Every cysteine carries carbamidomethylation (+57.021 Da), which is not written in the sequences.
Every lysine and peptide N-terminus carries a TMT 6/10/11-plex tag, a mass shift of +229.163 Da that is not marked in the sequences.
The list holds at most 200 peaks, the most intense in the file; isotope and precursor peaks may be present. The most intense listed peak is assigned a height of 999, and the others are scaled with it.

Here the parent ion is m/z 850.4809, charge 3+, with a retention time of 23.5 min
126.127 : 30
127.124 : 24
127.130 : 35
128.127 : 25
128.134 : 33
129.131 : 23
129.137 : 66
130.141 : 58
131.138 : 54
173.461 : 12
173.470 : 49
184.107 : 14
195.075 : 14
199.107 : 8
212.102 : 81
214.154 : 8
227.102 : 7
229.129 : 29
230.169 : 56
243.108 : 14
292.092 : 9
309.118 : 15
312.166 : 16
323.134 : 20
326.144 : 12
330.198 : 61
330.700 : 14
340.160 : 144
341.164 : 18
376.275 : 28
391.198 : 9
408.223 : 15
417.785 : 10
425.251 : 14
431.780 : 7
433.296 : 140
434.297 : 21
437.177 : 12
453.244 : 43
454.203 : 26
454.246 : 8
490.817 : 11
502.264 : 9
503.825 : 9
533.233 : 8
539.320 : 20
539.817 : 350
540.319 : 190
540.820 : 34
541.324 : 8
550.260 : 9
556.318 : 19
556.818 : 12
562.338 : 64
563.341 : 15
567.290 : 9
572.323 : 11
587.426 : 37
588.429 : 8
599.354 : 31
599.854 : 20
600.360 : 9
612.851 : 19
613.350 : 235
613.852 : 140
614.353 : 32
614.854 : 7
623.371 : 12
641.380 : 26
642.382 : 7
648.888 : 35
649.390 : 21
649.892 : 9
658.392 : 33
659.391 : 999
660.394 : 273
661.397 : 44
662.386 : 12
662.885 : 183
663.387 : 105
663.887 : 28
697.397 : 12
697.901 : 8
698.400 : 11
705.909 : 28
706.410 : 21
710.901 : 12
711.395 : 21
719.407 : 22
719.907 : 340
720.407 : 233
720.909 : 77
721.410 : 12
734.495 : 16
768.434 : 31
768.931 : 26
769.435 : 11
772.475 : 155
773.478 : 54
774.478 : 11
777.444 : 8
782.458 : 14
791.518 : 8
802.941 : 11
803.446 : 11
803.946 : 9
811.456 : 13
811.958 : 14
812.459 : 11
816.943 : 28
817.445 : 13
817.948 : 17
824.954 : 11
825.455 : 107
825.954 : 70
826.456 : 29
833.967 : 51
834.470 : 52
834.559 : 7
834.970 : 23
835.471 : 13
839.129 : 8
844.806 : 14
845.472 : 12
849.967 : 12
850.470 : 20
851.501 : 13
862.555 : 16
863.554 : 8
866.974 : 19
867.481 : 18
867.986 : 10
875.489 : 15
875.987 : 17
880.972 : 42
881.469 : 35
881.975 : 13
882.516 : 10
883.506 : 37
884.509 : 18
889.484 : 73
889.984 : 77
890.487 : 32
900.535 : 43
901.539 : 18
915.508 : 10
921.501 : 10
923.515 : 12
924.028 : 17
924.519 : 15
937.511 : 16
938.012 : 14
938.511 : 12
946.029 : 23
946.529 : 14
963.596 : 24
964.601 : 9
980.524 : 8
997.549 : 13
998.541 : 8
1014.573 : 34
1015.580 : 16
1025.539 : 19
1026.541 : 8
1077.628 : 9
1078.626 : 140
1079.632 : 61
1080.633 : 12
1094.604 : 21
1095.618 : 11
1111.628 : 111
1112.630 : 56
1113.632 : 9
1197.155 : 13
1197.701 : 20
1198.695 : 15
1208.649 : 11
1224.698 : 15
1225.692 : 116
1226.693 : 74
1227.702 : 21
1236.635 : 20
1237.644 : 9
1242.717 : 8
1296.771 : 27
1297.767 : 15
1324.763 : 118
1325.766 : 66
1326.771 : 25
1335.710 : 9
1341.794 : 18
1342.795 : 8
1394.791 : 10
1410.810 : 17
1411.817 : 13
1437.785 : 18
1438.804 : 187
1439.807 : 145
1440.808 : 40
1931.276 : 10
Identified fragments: 376.275 (y1) | 433.296 (y2) | 562.338 (y3) | 659.391 (y4) | 330.198 (y4(2+)) | 772.475 (y5) | 900.535 (y6) | 1014.573 (y7) | 1111.628 (y8) | 556.318 (y8(2+)) | 587.426 (b1) | 734.495 (b2) | 791.518 (b3) | 862.555 (b4) | 431.780 (b4(2+)) | 963.596 (b5) | 1078.626 (b6) | 539.817 (b6(2+)) | 1225.692 (b7) | 613.350 (b7(2+)) | 1324.763 (b8) | 662.885 (b8(2+)) | 1438.804 (b9) | 719.907 (b9(2+)) | 768.434 (b10(2+)) | 825.455 (b11(2+)) | 889.484 (b12(2+)) | 946.029 (b13(2+)) | 641.380 (y4-H2O) | 882.516 (y6-H2O) | 883.506 (y6-NH3) | 997.549 (y7-NH3) | 1094.604 (y8-NH3) | 710.901 (b9-H2O(2+)) | 711.395 (b9-NH3(2+)) | 816.943 (b11-NH3(2+)) | 880.972 (b12-NH3(2+)) | 937.511 (b13-NH3(2+)) | 834.559 (a4) | 1197.701 (a7) | 1296.771 (a8) | 1410.810 (a9) | 844.806 (parent-NH3(3+)) | 184.107 (int. NP-CO) | 199.107 (int. PE-CO) | 212.102 (int. NP) | 227.102 (int. PE) | 243.108 (int. NQ) | 326.144 (int. NPN) | 340.160 (int. PNQ) | 453.244 (int. PNQL) | 454.203 (int. NPNQ) | 230.169 (intact tag) | 126.127 (reporter ion) | 127.124 (reporter ion) | 127.130 (reporter ion) | 128.127 (reporter ion) | 128.134 (reporter ion) | 129.131 (reporter ion) | 129.137 (reporter ion) | 130.141 (reporter ion) | 131.138 (reporter ion) | 330.700 (y4(2+) M+1) | 341.164 (int. PNQ M+1) | 434.297 (y2 M+1) | 454.246 (int. PNQL M+1) | 540.319 (b6(2+) M+1) | 540.820 (b6(2+) M+2) | 541.324 (b6(2+) M+3) | 556.818 (y8(2+) M+1) | 563.341 (y3 M+1) | 588.429 (b1 M+1) | 613.852 (b7(2+) M+1) | 614.353 (b7(2+) M+2) | 614.854 (b7(2+) M+3) | 642.382 (y4-H2O M+1) | 660.394 (y4 M+1) | 661.397 (y4 M+2) | 663.387 (b8(2+) M+1) | 663.887 (b8(2+) M+2) | 720.407 (b9(2+) M+1) | 720.909 (b9(2+) M+2) | 721.410 (b9(2+) M+3) | 768.931 (b10(2+) M+1) | 769.435 (b10(2+) M+2) | 773.478 (y5 M+1) | 774.478 (y5 M+2) | 817.445 (b11-NH3(2+) M+1) | 817.948 (b11-NH3(2+) M+2) | 825.954 (b11(2+) M+1) | 826.456 (b11(2+) M+2) | 863.554 (b4 M+1) | 881.469 (b12-NH3(2+) M+1) | 881.975 (b12-NH3(2+) M+2) | 884.509 (y6-NH3 M+1) | 889.984 (b12(2+) M+1) | 890.487 (b12(2+) M+2) | 901.539 (y6 M+1) | 938.012 (b13-NH3(2+) M+1) | 938.511 (b13-NH3(2+) M+2) | 946.529 (b13(2+) M+1) | 964.601 (b5 M+1) | 1015.580 (y7 M+1) | 1079.632 (b6 M+1) | 1080.633 (b6 M+2) | 1112.630 (y8 M+1) | 1113.632 (y8 M+2) | 1198.695 (a7 M+1) | 1226.693 (b7 M+1) | 1227.702 (b7 M+2) | 1297.767 (a8 M+1) | 1325.766 (b8 M+1) | 1326.771 (b8 M+2) | 1411.817 (a9 M+1) | 1439.807 (b9 M+1) | 1440.808 (b9 M+2)
Matches:
1. KFGATDFVNPNQLPEGK (99%)
PTMs: only the fixed ones; Chemical formula: C108[13C]12H188N25[15N]3O32; Calculated monoisotopic mass: 2548.4258 Da; Precursor error: -1.9 ppm; Intensity explained: 85%; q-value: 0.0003; Taxon: Chaetomium thermophilum; Observed mass: 2548.421 Da

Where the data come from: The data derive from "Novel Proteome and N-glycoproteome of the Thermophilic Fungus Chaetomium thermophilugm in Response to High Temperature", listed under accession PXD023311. Sample: Thermochaetoides thermophila. Recorded for this sample: strain: CGMCC 3.17990; material: mycelium; medium: CCM medium; time: 3 days growth; temperature: 30, 50 and 55 °C mixed in one TMT set; fraction: 12. The digesting enzyme was trypsin. The instrument was Q Exactive Plus, and the fragmentation method was HCD.